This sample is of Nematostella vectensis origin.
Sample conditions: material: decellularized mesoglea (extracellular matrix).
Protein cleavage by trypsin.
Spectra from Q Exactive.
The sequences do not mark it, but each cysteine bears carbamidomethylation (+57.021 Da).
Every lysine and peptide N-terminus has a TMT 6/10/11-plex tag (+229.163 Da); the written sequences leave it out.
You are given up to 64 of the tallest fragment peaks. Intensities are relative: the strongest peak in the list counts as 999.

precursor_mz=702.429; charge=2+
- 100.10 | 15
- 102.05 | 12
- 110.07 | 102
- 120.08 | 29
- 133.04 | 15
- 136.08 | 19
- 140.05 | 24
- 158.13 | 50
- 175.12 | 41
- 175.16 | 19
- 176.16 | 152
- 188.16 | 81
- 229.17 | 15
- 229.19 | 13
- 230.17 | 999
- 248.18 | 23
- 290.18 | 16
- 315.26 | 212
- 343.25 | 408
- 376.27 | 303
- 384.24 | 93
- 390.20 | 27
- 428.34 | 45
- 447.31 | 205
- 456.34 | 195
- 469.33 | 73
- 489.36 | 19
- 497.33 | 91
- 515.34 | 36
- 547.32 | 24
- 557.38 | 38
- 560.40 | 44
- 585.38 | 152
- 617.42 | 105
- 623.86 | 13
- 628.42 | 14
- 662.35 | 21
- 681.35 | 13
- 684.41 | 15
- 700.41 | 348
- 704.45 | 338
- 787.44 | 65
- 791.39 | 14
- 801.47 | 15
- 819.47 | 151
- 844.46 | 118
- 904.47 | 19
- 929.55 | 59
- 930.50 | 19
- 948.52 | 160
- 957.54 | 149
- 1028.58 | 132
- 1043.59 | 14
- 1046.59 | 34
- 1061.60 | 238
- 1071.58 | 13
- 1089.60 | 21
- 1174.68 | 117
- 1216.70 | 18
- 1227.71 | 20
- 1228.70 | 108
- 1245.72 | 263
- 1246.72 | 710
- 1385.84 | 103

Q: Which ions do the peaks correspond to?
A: 376.27 = y1, 447.31 = y2, 560.40 = y3, 617.42 = y4, 704.45 = y5, 819.47 = y6, 948.52 = y7, 1061.60 = y8, 343.25 = b1, 456.34 = b2, 585.38 = b3, 700.41 = b4, 787.44 = b5, 844.46 = b6, 957.54 = b7, 1028.58 = b8, 801.47 = y6-H2O, 930.50 = y7-H2O, 1043.59 = y8-H2O, 315.26 = a1, 428.34 = a2, 557.38 = a3, 929.55 = a7, 102.05 = Imm-E, 230.17 = tag ion

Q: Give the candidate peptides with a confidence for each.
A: {"LLEDSGLAK": "very strong, 99%"}

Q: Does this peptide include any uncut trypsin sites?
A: No.

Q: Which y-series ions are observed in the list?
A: y1, y2, y3, y4, y5, y6, y7 and y8.

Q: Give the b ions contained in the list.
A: b1, b2, b3, b4, b5, b6, b7 and b8.

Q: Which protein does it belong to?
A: FAS1 domain-containing protein (NEMVEDRAFT_v1g238669, A7RJ38), residues 403 to 411.